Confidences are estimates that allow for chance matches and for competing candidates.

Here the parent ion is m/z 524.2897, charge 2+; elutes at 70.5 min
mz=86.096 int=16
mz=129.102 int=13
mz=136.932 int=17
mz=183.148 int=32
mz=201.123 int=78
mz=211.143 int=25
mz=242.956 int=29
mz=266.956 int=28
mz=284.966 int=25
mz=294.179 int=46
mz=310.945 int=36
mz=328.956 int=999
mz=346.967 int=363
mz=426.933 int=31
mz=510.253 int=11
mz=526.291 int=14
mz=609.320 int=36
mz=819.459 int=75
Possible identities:
  DLPLVTDFK (confidence 0.90)
Error: +0.0 ppm; Cleavages seen: 4 of 8
Peak annotations:
mz,ion
86.096,imm. L/I
129.102,y1-H2O
201.123,a2
294.179,y2
510.253,y4
609.320,y5
819.459,y7

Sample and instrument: Species sampled: Paramecium tetraurelia. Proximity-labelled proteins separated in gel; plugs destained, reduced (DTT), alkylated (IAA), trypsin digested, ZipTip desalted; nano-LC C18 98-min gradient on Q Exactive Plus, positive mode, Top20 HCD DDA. Proteins were subjected to digestion with trypsin.